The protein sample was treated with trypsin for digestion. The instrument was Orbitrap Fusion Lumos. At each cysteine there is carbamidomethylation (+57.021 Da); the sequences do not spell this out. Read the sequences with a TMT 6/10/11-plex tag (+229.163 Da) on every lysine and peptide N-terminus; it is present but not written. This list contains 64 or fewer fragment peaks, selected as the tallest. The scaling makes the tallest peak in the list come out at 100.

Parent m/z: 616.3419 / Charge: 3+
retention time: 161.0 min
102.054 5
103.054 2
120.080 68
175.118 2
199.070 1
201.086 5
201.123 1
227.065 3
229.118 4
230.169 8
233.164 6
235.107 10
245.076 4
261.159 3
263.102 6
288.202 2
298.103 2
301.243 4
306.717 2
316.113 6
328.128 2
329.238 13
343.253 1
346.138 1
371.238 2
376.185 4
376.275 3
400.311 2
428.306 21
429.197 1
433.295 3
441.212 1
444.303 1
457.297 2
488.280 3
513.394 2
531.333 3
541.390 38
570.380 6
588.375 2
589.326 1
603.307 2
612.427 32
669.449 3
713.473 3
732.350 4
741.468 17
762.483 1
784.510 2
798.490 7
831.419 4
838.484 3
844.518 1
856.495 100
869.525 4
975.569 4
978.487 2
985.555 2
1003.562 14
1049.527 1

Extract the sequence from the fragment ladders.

Precursor at m/z 616.3419 and 3+, hence neutral mass 1846.004 Da.

y series from the C-terminal end, starting value H2O + H+ (19.018):
y1 175.118: +156.100 = R
y2 288.202: +113.084 = L/I
y4 488.280: +200.078 = possibly A + E (order not shown)
y5 603.307: +115.027 = D
y6 732.350: +129.043 = E
y7 831.419: +99.069 = V
y8 978.487: +147.068 = F
y9 1049.527: +71.040 = A
Between the last y ion and the whole peptide (MH+): 797.48 = a gap of unknown composition

With a proton (1.007) as the starting point, the b ladder from the N-terminus reads:
b1 343.253: +342.246 = L/I with the terminal +229.16
b2 457.297: +114.044 = N
b3 570.380: +113.083 = L/I
b4 669.449: +99.069 = V
b5 798.490: +129.041 = E
b6 869.525: +71.035 = A

Partial sequence: LNLVEAFVED{200.078}LR. Read L as L or I.

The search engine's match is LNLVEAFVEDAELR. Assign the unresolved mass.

200.078 = AE (calculated 200.080)
Its calculated mass is 1846.004 Da, and the precursor gives 1846.004.

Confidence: very high, 99%
Fragment ions:
175.118	y1
288.202	y2
488.280	y4
603.307	y5
732.350	y6
831.419	y7
978.487	y8
1049.527	y9
343.253	b1
457.297	b2
570.380	b3
669.449	b4
798.490	b5
869.525	b6
298.103	internal EDA-H2O
316.113	internal EDA
376.185	internal FVE
429.197	internal DAEL
102.054	Imm-E
120.080	Imm-F
230.169	tag ion